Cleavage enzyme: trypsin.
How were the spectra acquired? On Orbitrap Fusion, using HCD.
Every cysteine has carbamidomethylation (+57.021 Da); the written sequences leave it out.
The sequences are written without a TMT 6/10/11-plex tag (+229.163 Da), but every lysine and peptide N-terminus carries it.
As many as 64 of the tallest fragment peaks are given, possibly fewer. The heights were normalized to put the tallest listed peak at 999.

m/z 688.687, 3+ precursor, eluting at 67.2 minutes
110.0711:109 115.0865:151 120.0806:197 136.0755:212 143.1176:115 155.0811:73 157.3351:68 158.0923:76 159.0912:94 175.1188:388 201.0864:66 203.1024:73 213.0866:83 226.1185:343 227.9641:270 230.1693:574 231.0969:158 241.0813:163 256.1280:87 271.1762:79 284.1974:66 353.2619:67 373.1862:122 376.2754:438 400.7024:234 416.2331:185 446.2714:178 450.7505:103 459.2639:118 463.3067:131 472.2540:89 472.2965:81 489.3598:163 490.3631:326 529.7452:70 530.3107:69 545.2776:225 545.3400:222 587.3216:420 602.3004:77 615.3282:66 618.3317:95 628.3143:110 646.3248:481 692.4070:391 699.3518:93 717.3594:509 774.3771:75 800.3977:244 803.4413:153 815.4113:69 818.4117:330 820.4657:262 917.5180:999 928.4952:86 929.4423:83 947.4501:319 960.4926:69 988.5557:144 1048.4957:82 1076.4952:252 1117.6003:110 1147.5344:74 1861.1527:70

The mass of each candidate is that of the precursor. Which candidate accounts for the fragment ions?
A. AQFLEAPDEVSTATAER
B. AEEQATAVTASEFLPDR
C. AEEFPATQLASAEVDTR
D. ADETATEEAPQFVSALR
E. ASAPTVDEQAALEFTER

Answer D: ADETATEEAPQFVSALR. In terms of matched b and y ions, the counts are 2 for A, 1 for B, 2 for C, 17 for D and 1 for E.

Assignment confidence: 0.99
Ion assignments: 917.5180 (y8); 230.1693 (tag ion); 717.3594 (b5); 646.3248 (b4); 692.4070 (y6); 175.1188 (y1); 226.1185 (internal PQ); 818.4117 (b6); 947.4501 (b7); 820.4657 (y7); 1076.4952 (b8); 800.3977 (b6-H2O); 545.2776 (b3); 545.3400 (y5); 120.0806 (imm(F)); 416.2331 (b2); 446.2714 (y4); 231.0969 (internal ET); 803.4413 (y7-NH3); 988.5557 (y9); 373.1862 (internal PQF); 459.2639 (y8²⁺); 1117.6003 (y10); 628.3143 (b4-H2O); 450.7505 (y8-NH3²⁺); 618.3317 (a4); 699.3518 (b5-H2O); 472.2540 (internal PQFV); 929.4423 (b7-H2O); 213.0866 (internal ET-H2O); 1048.4957 (a8); 271.1762 (y2-NH3); 158.0923 (y1-NH3); 1147.5344 (b9); 203.1024 (internal ET-CO); 201.0864 (internal EA)